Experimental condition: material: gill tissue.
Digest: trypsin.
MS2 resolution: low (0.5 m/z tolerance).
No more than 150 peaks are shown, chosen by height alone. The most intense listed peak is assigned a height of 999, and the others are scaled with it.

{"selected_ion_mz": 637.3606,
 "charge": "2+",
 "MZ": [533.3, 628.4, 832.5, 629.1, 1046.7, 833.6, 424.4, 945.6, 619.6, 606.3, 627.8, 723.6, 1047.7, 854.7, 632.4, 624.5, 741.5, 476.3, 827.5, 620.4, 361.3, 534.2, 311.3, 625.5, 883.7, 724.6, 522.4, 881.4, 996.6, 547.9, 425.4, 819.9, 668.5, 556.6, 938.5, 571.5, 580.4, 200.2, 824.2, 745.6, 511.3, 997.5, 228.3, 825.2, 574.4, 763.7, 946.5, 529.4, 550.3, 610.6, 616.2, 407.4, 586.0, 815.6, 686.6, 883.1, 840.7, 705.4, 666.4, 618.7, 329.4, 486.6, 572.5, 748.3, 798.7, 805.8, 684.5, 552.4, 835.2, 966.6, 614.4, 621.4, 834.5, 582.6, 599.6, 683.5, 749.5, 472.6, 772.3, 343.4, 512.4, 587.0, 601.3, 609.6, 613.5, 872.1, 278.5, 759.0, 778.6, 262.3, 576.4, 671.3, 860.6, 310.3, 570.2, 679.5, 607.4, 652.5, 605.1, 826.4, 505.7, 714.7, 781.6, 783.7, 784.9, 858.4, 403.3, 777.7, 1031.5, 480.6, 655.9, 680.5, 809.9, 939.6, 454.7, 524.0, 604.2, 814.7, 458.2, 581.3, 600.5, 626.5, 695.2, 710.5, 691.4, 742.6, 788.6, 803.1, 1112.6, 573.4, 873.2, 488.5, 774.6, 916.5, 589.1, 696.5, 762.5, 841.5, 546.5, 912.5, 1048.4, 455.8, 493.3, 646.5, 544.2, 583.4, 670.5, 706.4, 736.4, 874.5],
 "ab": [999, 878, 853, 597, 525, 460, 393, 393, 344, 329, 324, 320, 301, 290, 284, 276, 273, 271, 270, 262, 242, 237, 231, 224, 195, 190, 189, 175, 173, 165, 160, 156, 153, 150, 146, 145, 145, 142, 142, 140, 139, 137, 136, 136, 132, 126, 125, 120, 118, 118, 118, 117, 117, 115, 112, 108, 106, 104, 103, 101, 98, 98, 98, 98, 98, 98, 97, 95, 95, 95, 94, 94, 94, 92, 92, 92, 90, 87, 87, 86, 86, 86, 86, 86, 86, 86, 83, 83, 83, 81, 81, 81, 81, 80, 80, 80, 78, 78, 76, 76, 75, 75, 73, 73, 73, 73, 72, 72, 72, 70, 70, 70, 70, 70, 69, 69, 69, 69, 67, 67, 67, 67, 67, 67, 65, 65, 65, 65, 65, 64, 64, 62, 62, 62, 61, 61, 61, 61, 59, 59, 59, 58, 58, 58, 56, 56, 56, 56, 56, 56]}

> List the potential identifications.
NLTISLVGDVSR
ID confidence: very high, 99%
Also possible: none

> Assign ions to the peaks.
262.3 y2 +SR | 361.3 y3 +V | 476.3 y4 +D | 533.3 y5 +G | 632.4 y6 +V | 745.6 y7 +L | 832.5 y8 +S | 945.6 y9 +I | 1046.7 y10 +T | 580.4 y11 2+ +L | 228.3 b2 +NL | 529.4 b5 +TIS | 741.5 b7 +LV | 458.2 y4-H2O | 424.4 b4-H2O | 511.3 b5-H2O | 200.2 a2 | 614.4 y6-H2O or a6 | 628.4 precursor-H2O 2+ | 534.2 y5 isotope | 742.6 b7 isotope | 833.6 y8 isotope | 946.5 y9 isotope | 1047.7 y10 isotope

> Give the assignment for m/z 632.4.
Ion: y6. m/z: 632.4. Corresponds to the last 6 residues (VGDVSR), charge 1+.